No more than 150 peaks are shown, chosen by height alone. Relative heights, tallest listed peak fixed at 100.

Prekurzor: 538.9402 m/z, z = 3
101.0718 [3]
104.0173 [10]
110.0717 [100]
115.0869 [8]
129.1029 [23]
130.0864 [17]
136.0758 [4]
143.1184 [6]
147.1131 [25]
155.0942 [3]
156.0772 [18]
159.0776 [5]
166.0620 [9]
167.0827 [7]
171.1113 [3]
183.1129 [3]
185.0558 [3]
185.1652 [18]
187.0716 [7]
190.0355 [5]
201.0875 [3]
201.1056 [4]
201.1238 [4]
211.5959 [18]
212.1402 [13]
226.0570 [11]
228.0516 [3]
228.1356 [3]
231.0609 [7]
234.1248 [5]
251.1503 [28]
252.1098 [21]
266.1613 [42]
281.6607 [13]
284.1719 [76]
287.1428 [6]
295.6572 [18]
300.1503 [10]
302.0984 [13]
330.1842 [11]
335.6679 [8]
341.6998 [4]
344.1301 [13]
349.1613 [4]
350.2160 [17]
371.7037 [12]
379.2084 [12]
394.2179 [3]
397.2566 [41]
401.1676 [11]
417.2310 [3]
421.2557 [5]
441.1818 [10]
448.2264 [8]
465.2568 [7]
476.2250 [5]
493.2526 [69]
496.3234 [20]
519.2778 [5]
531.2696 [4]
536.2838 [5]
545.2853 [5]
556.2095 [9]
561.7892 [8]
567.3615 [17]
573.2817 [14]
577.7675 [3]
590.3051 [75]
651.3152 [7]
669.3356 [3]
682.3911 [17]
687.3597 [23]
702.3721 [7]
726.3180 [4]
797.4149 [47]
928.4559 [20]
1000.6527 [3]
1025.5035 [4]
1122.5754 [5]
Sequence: AGLHNPPMDDAVIHK [0.99]
Mods: none
Precursor mass error: +0.2 ppm
Share of listed intensity explained: 76%
Source protein: Putative acyl-CoA dehydrogenase YdbM (ydbM, P96608)
Neutral mass: 1613.799 Da
Ion assignments:
101.0718	a2
110.0717	H immonium
129.1029	y1-H2O
130.0864	y1-NH3
143.1184	internal-GL-CO
147.1131	y1
159.0776	internal-DA-CO
171.1113	internal-GL
187.0716	internal-DA
231.0609	internal-DD
251.1503	internal-LH
252.1098	internal-HN
266.1613	y2-H2O
284.1719	y2
287.1428	b6-NH3 2+
295.6572	b6 2+
302.0984	internal-DDA
335.6679	b7-NH3 2+
341.6998	y6 2+
344.1301	internal-PMD
349.1613	internal-HNP
379.2084	b4
397.2566	y3
401.1676	internal-DDAV
421.2557	internal-AVIH
441.1818	internal-PPMD
465.2568	a5
476.2250	b5-NH3
493.2526	b5
496.3234	y4
556.2095	internal-PPMDD
561.7892	y10 2+
567.3615	y5
573.2817	b6-NH3
590.3051	b6
682.3911	y6
687.3597	b7
797.4149	y7
928.4559	y8
1025.5035	y9
1122.5754	y10

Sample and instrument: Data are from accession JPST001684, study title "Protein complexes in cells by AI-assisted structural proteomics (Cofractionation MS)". Species: Bacillus subtilis subsp. subtilis str. 168. Experimental condition: strain: 168. Protease for the digest: trypsin. Note that the instrument was Q Exactive.